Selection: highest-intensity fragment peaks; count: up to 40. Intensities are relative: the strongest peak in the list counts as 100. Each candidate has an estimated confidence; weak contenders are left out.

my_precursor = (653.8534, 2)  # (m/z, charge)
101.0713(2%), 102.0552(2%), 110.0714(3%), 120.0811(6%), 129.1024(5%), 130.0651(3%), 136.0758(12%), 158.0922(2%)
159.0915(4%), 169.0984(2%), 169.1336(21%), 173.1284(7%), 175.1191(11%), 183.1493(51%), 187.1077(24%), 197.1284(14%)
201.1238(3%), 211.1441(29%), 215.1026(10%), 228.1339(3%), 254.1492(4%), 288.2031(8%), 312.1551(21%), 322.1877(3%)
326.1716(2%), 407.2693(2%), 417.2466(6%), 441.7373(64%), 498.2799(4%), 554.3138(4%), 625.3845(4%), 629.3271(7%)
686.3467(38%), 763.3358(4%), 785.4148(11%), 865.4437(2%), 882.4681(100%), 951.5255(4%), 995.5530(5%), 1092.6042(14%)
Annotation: y1 +R (175.12), y2 +L (288.20), y3 +E (417.25), y5 +PD (629.33), y6 +G (686.35), y7 +V (785.41), y8 +P (882.47), y8 2+ (441.74), y9 +L (995.55), y9 2+ (498.28), y10 +P (1092.60), b2 +DV (215.10), b3 +P (312.16), y1-NH3 (158.09), y8-NH3 (865.44), a2 (187.11), int. VP-CO (169.13), int. PL-CO (183.15), int. VP (197.13), int. PL (211.14), int. PVG (254.15), imm. E (102.06)
Match: DVPLPVGPDELR [0.99]
Modifications: none; Formula: C58H95N15O19; Calculated monoisotopic mass: 1305.6929 Da; Share of listed intensity explained: 86%; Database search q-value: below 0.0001; From protein: DNA polymerase I (polA, Q0RGY0); Protein positions: 245-256

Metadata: Taxon: Frankia alni ACN14a. Sample conditions: strain: ACN14a. The proteins underwent trypsin digestion. Acquisition was done on Q Exactive.